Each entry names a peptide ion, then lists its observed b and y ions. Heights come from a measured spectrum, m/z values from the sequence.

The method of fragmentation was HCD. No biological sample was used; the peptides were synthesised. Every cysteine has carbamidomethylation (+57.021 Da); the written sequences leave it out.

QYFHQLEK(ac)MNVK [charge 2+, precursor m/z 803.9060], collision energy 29
1031.555 → 100 y8
584.811 → 97 y9²⁺
1168.614 → 81 y9
147.113 → 80 y1
903.497 → 78 y7
658.345 → 62 y10²⁺
558.777 → 49 b8²⁺
790.413 → 49 y6
360.224 → 43 y3
1315.683 → 43 y10
576.257 → 41 b4
246.181 → 40 y2
661.370 → 38 y5
292.129 → 37 b2
946.442 → 35 b7
730.853 → 33 b11²⁺
739.877 → 33 y11²⁺
1116.547 → 18 b8
439.198 → 16 b3
491.265 → 13 y4
704.315 → 13 b5
681.319 → 11 b10²⁺

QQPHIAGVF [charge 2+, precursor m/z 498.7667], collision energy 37
166.086 → 100 y1
491.236 → 21 b4
732.379 → 13 b7
257.124 → 11 b2
604.320 → 7 b5
265.155 → 6 y2
740.409 → 5 y7
302.664 → 3 b5²⁺
366.693 → 3 b7²⁺
675.357 → 3 b6
831.447 → 3 b8
246.122 → 2 b4²⁺
322.182 → 2 y6²⁺
354.177 → 2 b3
643.356 → 2 y6

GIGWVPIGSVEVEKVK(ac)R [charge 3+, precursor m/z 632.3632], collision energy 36
691.904 → 100 y12²⁺
1172.663 → 85 y10
586.835 → 49 y10²⁺
929.541 → 43 y7
800.499 → 31 y6
701.430 → 30 y5
1382.800 → 24 y12
572.388 → 21 y4
1028.610 → 20 y8
643.377 → 19 y11²⁺
1285.747 → 16 y11
171.113 → 15 b2
1115.642 → 15 y9
741.438 → 14 y13²⁺
444.293 → 11 y3
175.119 → 10 y1
414.214 → 10 b4
228.134 → 8 b3
345.224 → 8 y2
558.325 → 8 y9²⁺
513.282 → 7 b5
465.274 → 3 y7²⁺
514.809 → 2 y8²⁺
834.478 → 1 y14²⁺